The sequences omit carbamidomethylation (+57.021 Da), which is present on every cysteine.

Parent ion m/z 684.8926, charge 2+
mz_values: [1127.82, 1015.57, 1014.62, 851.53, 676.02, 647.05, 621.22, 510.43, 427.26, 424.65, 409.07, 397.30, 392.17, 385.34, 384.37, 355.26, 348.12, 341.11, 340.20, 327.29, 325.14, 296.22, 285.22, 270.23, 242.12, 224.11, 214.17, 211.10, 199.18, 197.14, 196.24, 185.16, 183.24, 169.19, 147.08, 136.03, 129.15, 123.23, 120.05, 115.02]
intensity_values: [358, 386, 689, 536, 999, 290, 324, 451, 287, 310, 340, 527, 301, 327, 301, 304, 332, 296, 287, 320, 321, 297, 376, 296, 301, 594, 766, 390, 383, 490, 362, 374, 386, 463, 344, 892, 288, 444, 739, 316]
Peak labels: 147.08 y1 +K, 397.30 y3 +SY, 510.43 y4 +L, 851.53 y7 +DLL, 1014.62 y8 +Y, 1127.82 y9 +L, 621.22 y10(2+) +L, 242.12 b2 +QL, 355.26 b3 +L, 129.15 y1-H2O, 224.11 b2-H2O, 214.17 a2, 327.29 a3, 676.02 parent-H2O(2+), 136.03 immonium Y, 1015.57 y8 13C
Candidate: QLLYDLLLSYK
Conf.: 99%
Modified residues: none
Molecular formula: C66H105N13O18
Calculated mass: 1367.7701 Da
Error: +0.4 ppm
Protein: Ribonucleoside-diphosphate reductase subunit alpha (nrdA, P57276)
Location: 713-723

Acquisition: In terms of species, the sample is from Buchnera aphidicola str. APS (Acyrthosiphon pisum). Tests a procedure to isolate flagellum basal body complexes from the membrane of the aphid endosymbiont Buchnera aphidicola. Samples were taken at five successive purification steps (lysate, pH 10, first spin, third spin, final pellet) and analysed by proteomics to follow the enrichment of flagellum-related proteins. Sample details: strain: APS (symbiont of Acyrthosiphon pisum); material: Buchnera cells isolated from pea aphids; host: Acyrthosiphon pisum line LSR1, 4th instar. Proteins were subjected to digestion with trypsin. Mass spectrometer used: Orbitrap Fusion. The fragment scans are low resolution (about ±0.5 m/z).